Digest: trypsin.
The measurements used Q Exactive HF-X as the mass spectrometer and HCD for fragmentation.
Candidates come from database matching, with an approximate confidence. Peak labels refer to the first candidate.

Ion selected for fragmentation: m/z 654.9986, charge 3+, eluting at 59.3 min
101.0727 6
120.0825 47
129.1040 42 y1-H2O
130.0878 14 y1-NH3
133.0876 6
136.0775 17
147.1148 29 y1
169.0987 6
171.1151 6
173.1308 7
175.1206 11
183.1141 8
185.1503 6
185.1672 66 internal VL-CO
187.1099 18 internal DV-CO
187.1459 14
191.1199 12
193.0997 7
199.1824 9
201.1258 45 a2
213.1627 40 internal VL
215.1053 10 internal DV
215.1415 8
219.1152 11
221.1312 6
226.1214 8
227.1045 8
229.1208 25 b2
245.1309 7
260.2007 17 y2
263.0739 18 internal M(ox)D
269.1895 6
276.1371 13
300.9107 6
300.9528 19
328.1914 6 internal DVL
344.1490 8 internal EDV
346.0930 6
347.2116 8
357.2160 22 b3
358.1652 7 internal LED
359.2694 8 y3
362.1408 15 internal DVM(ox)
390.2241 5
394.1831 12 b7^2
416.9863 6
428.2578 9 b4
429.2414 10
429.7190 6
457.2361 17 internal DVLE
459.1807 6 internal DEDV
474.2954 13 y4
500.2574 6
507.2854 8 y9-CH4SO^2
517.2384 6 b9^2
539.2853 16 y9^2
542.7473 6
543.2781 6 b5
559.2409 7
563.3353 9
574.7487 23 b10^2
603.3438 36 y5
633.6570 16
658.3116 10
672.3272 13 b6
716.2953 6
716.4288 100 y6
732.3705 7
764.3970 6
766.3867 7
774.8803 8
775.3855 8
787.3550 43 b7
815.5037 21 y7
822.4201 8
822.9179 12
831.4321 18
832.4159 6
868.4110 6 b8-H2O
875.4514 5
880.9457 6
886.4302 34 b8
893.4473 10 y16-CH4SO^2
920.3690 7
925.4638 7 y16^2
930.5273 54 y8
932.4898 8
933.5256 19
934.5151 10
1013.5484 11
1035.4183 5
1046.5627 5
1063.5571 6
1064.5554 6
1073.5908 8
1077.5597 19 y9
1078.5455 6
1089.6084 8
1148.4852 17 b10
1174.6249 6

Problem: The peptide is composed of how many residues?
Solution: Peptide length = 17 residues.

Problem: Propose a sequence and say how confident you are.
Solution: IDKADEDVM(ox)DVLEDVIK
Confidence: secure

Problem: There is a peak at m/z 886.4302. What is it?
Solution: m/z 886.4302 is labelled b8, which refers to the first 8 residues (IDKADEDV), charge 1+.

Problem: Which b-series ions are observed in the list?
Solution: b2, b3, b4, b5, b6, b7, b8, b9 and b10.

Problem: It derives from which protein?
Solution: DNA-directed RNA polymerase subunit beta' (rpoC, A0AB35G0Q7, Leuconostoc gelidum), residues 391 to 407; it is shared, with other genes numbering 1.